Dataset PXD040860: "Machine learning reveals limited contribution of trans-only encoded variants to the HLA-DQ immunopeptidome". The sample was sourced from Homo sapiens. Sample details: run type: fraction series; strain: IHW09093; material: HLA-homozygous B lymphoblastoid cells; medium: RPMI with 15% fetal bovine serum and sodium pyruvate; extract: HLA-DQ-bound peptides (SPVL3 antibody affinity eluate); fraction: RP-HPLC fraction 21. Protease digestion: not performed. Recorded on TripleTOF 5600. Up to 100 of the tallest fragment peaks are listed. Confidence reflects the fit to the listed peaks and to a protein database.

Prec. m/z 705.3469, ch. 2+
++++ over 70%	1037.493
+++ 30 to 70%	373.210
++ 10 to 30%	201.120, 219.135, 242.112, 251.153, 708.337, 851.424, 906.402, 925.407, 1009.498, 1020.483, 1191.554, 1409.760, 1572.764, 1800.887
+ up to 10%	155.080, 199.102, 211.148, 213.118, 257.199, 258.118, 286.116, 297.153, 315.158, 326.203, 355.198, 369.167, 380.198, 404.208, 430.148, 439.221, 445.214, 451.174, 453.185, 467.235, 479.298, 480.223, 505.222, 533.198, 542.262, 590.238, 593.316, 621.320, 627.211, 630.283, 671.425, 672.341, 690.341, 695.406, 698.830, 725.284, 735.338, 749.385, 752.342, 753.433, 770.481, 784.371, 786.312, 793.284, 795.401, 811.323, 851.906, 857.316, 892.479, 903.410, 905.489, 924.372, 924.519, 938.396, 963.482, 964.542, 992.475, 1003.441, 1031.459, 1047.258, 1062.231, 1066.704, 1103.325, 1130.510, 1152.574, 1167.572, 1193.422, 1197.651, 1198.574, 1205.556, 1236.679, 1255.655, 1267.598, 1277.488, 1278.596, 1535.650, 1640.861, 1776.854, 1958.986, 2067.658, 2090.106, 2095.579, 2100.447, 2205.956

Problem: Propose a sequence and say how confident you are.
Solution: IHENVDTDLPGSL - 99%

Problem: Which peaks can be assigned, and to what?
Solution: y2-H2O 201.120 | y2 219.135 | int. PGS 242.112 | b2 251.153 | y4-H2O 355.198 | y4 373.210 | b3 380.198 | int. HENV 480.223 | b5 593.316 | b6-H2O 690.341 | b6 708.337 | b8-H2O 906.402 | a9 1009.498 | b9-NH3 1020.483 | b9 1037.493 | b11 1191.554 | b12 1278.596

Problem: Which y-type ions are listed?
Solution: y2 and y4.

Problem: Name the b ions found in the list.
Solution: b2, b3, b5, b6, b9, b11 and b12.